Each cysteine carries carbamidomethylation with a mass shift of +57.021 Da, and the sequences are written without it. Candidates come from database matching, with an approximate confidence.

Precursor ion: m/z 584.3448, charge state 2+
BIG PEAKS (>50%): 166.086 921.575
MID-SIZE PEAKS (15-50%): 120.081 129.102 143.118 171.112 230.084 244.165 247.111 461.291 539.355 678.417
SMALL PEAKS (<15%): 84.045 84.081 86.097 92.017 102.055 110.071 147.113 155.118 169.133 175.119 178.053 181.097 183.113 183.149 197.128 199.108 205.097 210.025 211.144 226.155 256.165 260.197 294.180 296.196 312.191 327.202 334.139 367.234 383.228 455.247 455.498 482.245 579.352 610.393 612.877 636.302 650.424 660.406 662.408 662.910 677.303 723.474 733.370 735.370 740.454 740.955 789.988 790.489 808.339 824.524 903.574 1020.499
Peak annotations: 147.113 y1, 244.165 y2, 539.355 y5, 610.393 y6, 723.474 y7, 824.524 y8, 921.575 y9, 461.291 y9++, 247.111 b2, 129.102 y1-H2O, 226.155 y2-H2O, 183.113 b2-CH4SO, 294.180 internal PTL-H2O, 296.196 internal PVV, 312.191 internal PTL, 367.234 internal APVV, 383.228 internal PTLA, 579.352 internal PTLAPV, 84.081 imm(K-NH3), 86.097 imm(L/I)
Assignment: VM[Oxidation]PTLAPVVPK (99%)
Calculated monoisotopic mass: 1166.6733 Da; Precursor mass error: +1.5 ppm; Cleavages seen: 7 of 10; Neutral mass: 1166.675 Da

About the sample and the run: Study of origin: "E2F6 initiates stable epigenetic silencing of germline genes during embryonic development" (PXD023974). The sample was obtained from Mus musculus. MS instrument: Q Exactive Plus.